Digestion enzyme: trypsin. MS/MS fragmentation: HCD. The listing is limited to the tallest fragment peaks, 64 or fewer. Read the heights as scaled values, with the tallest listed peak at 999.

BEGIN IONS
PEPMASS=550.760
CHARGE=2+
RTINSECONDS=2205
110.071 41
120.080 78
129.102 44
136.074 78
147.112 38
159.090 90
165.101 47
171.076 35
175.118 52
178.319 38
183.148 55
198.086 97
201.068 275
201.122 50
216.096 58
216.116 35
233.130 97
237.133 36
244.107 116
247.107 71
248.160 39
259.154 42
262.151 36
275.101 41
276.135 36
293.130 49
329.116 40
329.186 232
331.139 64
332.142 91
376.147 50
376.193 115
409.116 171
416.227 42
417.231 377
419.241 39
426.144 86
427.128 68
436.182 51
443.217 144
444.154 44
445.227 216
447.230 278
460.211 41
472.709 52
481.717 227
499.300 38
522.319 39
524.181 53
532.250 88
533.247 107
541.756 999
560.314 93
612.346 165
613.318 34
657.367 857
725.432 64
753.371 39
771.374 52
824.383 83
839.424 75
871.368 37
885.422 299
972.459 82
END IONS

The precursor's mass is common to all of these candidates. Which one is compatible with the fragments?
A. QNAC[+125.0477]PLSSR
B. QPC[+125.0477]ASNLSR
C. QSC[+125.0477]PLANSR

QSC[+125.0477]PLANSR, choice C. Ion matches (b and y): 3 for A, 3 for B and 12 for C.

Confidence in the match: very high
Fragment matches: 541.756 = prec-H2O++; 657.367 = y6; 885.422 = y7; 447.230 = y4; 329.186 = y6++; 443.217 = y7++; 376.193 = y3; 198.086 = b2-H2O; 560.314 = y5; 426.144 = b3-H2O; 972.459 = y8; 427.128 = b3-NH3; 216.096 = b2; 524.181 = b4-NH3; 175.118 = y1; 444.154 = b3; 262.151 = y2